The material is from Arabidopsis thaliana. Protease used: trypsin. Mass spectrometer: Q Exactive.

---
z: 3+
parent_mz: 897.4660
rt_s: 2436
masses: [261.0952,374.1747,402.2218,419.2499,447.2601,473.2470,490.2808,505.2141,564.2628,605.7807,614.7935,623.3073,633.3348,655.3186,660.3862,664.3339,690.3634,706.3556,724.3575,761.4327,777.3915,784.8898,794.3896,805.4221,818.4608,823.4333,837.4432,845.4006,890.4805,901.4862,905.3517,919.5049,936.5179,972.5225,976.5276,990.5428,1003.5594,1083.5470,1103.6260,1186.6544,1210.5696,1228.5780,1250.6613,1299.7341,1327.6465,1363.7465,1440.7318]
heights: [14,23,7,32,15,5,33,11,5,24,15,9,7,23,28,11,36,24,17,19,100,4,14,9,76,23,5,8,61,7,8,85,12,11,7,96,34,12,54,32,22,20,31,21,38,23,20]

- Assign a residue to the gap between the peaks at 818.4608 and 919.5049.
  Between the peaks lies a gap of 101.0441, matching threonine (T), for which the residue mass is 101.0477.

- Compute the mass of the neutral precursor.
  2689.376 Da, calculated as (m/z − 1.00728) × 3.

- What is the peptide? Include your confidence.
    EMLMPKDPNATVIM(ox)LATGTGIAPFR | secure, 99%

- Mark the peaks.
  y4 (490.2808), y6 (660.3862), y7 (761.4327), y8 (818.4608), y9 (919.5049), y10 (990.5428), y11 (1103.6260), y12 (1250.6613), y13 (1363.7465), b2 (261.0952), b3 (374.1747), b4 (505.2141), b7 (845.4006), b10++ (564.2628), b11 (1228.5780), b11++ (614.7935), b12 (1327.6465), b12++ (664.3339), b13 (1440.7318), b14++ (794.3896), y3-NH3 (402.2218), y4-NH3 (473.2470), y9-H2O (901.4862), y10-H2O (972.5225), b11-H2O (1210.5696), b11-H2O++ (605.7807), b12-H2O++ (655.3186)